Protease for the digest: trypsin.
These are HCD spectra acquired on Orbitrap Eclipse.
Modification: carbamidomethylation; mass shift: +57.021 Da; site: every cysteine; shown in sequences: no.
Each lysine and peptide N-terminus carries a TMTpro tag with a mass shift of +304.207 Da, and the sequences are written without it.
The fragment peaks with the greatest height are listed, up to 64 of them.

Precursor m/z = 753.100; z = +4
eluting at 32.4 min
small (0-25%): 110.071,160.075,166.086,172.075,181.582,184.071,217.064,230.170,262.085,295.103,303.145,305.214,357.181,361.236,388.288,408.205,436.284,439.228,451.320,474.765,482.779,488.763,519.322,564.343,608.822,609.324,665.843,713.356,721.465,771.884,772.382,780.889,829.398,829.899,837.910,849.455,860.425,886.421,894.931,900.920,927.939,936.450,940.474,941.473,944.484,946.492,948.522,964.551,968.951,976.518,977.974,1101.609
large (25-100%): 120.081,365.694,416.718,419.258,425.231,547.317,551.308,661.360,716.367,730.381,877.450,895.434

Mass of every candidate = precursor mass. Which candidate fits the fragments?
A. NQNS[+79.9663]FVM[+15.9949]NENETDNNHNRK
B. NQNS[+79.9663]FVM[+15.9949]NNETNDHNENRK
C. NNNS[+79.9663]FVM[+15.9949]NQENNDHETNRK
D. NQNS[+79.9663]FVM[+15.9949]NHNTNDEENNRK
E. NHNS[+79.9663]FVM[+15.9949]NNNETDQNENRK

B, namely NQNS[+79.9663]FVM[+15.9949]NNETNDHNENRK. Counting the matched b and y ions gives 9 for A, 16 for B, 6 for C, 10 for D and 6 for E.

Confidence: 99%
Annotation:
* 110.071 = Imm-H
* 120.081 = Imm-F
* 262.085 = int. M[+15.9949]N
* 305.214 = intact tag
* 361.236 = y3++
* 419.258 = b1
* 451.320 = y1
* 482.779 = y5++
* 519.322 = a2
* 547.317 = b2
* 551.308 = y6++
* 608.822 = y7++
* 609.324 = y7++ M+1
* 661.360 = b3
* 665.843 = y8++
* 716.367 = y9++
* 721.465 = y3
* 730.381 = b4-H3PO4
* 771.884 = y10-H2O++
* 772.382 = y10-NH3++
* 780.889 = y10++
* 829.398 = y11-NH3++
* 829.899 = y11-NH3++ M+1
* 837.910 = y11++
* 877.450 = b5-H3PO4
* 886.421 = y12-NH3++
* 894.931 = y12++
* 895.434 = y12++ M+1
* 964.551 = y5
* 976.518 = b6-H3PO4
* 1101.609 = y6